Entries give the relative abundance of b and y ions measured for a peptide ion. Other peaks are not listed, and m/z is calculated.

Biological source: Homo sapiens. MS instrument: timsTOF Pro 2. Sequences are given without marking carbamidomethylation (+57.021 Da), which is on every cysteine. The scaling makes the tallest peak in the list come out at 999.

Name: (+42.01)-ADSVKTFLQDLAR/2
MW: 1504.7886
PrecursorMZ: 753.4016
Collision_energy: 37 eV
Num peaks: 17
229.0819 792 b2
316.1139 666 b3
359.2401 621 y3
415.1823 630 b4
474.2671 594 y4
543.2773 513 b5
602.3256 657 y5
644.3250 90 b6
715.4097 810 y6
791.3934 594 b7
862.4781 594 y7
963.5258 999 y8
1032.5360 441 b9
1091.6207 585 y9
1147.5630 630 b10
1190.6892 549 y10
1392.7482 279 y12

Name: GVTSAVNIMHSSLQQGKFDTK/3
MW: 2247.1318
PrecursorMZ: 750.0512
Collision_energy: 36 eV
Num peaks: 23
248.1605 455 y2
258.1448 650 b3
416.2140 658 b5
510.2558 991 y4
576.3064 430 y10^2
619.8224 999 y11^2
688.3519 569 y12^2
695.3723 552 y6
742.4094 463 b8
753.8721 333 y13^2
810.4141 666 y14^2
823.4308 73 y7
867.4356 723 y15^2
916.9698 796 y16^2
951.4894 479 y8
952.4883 739 y17^2
996.0044 422 y18^2
1000.9966 560 b19^2
1046.5282 853 y19^2
1151.6055 585 y10
1238.6376 341 y11
1375.6964 503 y12
1506.7369 366 y13

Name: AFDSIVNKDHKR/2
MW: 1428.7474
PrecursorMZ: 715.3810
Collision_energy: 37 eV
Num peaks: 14
303.2139 232 y2
334.1397 476 b3
421.1718 430 b4
440.2728 886 y3
534.2559 417 b5
555.2997 457 y4
683.3947 66 y5
797.4377 549 y6
896.5061 999 y7
990.4891 364 b9
1009.5901 430 y8
1096.6222 251 y9
1211.6492 238 y10
1255.6429 357 b11

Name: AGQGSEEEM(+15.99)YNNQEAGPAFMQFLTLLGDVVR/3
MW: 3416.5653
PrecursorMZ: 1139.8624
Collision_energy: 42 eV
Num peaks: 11
545.3042 978 y5
658.3882 416 y6
788.3057 999 b8
872.5200 728 y8
882.4793 614 y16^2
935.3411 229 b9
985.6041 219 y9
1132.6725 895 y10
1454.5488 94 b13
1538.8400 583 y13
1583.5914 219 b14

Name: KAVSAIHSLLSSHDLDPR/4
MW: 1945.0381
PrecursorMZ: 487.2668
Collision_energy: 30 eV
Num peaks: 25
272.1717 999 y2
354.2136 103 b7^2
387.1987 70 y3
397.7296 128 b8^2
454.2716 103 b9^2
457.2769 81 b5
500.2827 149 y4
554.3297 140 b11^2
570.3610 99 b6
576.8040 66 y10^2
615.3097 125 y5
620.3200 39 y11^2
666.3751 65 b13^2
688.8495 99 y12^2
707.4199 75 b7
745.3915 11 y13^2
752.3686 88 y6
780.4307 66 b15^2
794.4519 103 b8
839.4006 67 y7
907.5359 85 b9
926.4326 236 y8
1039.5167 25 y9
1152.6007 66 y10
1239.6328 46 y11

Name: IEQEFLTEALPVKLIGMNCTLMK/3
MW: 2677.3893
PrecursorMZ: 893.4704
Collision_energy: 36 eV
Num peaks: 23
391.2374 951 y3
500.2351 999 b4
647.3035 582 b5
752.9061 417 y13^2
760.3876 446 b6
766.3586 621 y6
806.4532 786 b14^2
844.9666 437 y15^2
861.4352 504 b7
862.9953 514 b15^2
897.3991 912 y7
909.4879 834 y16^2
954.4205 912 y8
960.0118 553 y17^2
1016.5538 427 y18^2
1061.5150 233 b9
1090.0880 485 y19^2
1154.6093 553 y20^2
1174.5990 378 b10
1180.5887 107 y10
1218.6385 757 y21^2
1266.6492 592 b22^2
1283.1599 699 y22^2

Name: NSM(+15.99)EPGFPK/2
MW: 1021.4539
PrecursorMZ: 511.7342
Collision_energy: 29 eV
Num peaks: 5
244.1656 400 y2
545.3082 999 y5
674.3508 384 y6
821.3862 296 y7
908.4182 687 y8

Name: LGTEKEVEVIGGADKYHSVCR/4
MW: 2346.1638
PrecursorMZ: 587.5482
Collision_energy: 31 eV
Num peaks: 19
335.1496 695 y2
411.1898 292 y6^2
434.2180 323 y3
475.2373 720 y7^2
521.2501 645 y4
532.7507 366 y8^2
568.2693 552 y9^2
625.2908 937 y11^2
658.3090 348 y5
658.3406 472 b6
681.8328 744 y12^2
731.3670 143 y13^2
757.4091 546 b7
821.3723 999 y6
886.4517 267 b8
973.9913 478 y17^2
985.5201 583 b9
1064.4941 130 y8
1135.5312 298 y9

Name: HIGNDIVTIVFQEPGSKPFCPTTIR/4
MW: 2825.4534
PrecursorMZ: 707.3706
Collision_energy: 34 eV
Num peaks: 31
325.6665 206 b6^2
375.2007 111 b7^2
422.2146 108 b4
425.7245 511 b8^2
482.2665 178 b9^2
496.2551 294 y8^2
531.8007 183 b10^2
537.2416 462 b5
560.3026 132 y9^2
587.3511 212 y5
650.3256 243 b6
680.8557 999 y12^2
733.8856 204 b13^2
745.3770 279 y13^2
747.3818 126 y6
749.3940 509 b7
809.4063 356 y14^2
850.4418 168 b8
882.9406 333 y15^2
894.4502 175 y7
932.4747 328 y16^2
963.5258 300 b9
989.0168 157 y17^2
991.5030 235 y8
1040.5468 219 b19^2
1062.5942 121 b10
1089.0748 201 y19^2
1119.5979 134 y9
1209.6626 157 b11
1263.6514 163 y11
1360.7042 98 y12

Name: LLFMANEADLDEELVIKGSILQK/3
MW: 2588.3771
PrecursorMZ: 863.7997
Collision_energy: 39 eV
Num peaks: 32
227.1754 510 b2
275.1714 482 y2
374.2438 705 b3
387.2476 629 y7^2
388.2554 573 y3
443.7896 608 y8^2
505.2843 810 b4
576.3214 307 b5
588.3715 447 y5
645.3930 433 y6
678.9085 496 y12^2
690.3643 280 b6
736.4219 349 y13^2
773.4880 426 y7
792.9640 629 y14^2
819.4069 531 b7
850.4775 510 y15^2
885.9960 782 y16^2
886.5720 335 y8
890.4440 398 b8
950.5173 950 y17^2
985.6404 328 y9
1007.5388 573 y18^2
1043.0574 573 y19^2
1045.0298 580 b19^2
1098.7245 196 y10
1101.5718 636 b20^2
1108.5776 999 y20^2
1182.1118 468 y21^2
1227.7671 545 y11
1356.8097 168 y12
1362.6246 161 b12

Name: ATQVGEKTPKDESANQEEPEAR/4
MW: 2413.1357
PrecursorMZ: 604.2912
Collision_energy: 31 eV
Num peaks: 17
246.1561 280 y2
375.1987 180 y3
400.2191 83 b4
472.2514 999 y4
586.2831 266 b6
601.2940 508 y5
686.3412 252 b13^2
721.8597 162 b14^2
730.3366 563 y6
778.8812 453 b15^2
815.4258 100 b8
842.9105 401 b16^2
858.3952 142 y7
972.4381 156 y8
1040.5735 152 b10
1043.4752 104 y9
1155.6005 69 b11